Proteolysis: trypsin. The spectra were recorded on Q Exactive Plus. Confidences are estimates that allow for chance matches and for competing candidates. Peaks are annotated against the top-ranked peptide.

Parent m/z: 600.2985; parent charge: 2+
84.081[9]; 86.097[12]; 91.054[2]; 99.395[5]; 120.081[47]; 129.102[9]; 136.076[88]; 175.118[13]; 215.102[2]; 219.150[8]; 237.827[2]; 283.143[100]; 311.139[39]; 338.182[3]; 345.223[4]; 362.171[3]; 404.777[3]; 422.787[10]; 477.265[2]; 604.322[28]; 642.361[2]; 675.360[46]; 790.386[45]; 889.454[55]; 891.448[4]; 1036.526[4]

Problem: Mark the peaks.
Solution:
175.12  y1
345.22  y3
604.32  y6
675.36  y7
338.18  y7^2
790.39  y8
889.45  y9
1036.53  y10
311.14  b2
283.14  a2
215.10  int(VD)
362.17  int(FVD)
120.08  Imm-F
136.08  Imm-Y

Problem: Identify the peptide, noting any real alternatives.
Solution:
- YFVDAGAMAVR, 99%

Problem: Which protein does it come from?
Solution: T-complex protein 1 subunit alpha (tcp1.S, Q6NTQ5), residues 299 to 309; number of other genes with the same peptide: 3.